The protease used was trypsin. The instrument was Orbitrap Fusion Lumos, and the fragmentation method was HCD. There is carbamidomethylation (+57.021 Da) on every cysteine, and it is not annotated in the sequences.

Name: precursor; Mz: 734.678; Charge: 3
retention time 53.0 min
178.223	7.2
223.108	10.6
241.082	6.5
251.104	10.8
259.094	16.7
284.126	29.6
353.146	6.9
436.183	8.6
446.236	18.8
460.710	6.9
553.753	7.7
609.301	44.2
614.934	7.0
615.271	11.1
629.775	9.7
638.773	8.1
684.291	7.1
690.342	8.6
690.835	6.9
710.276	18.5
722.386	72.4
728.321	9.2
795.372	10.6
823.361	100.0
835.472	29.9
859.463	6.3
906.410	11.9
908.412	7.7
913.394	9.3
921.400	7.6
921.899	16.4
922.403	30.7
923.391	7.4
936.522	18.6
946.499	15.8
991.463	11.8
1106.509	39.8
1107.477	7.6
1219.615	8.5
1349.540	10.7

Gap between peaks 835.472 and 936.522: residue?
Taking the difference yields 101.050, in agreement with threonine (T), residue mass 101.048.

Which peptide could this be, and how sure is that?
NVEHDDIPADCTIIYNQGK
P(correct): 0.99
Alternatives: none found

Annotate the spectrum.
  284.13 internal PAD
  446.24 y4
  460.71 b8++
  609.30 y5
  684.29 b12++
  690.34 y12++
  710.28 b6
  722.39 y6
  795.37 a7
  823.36 b7
  835.47 y7
  936.52 y8
  991.46 b9
  1349.54 b12-H2O

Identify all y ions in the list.
y4, y5, y6, y7, y8 and y12.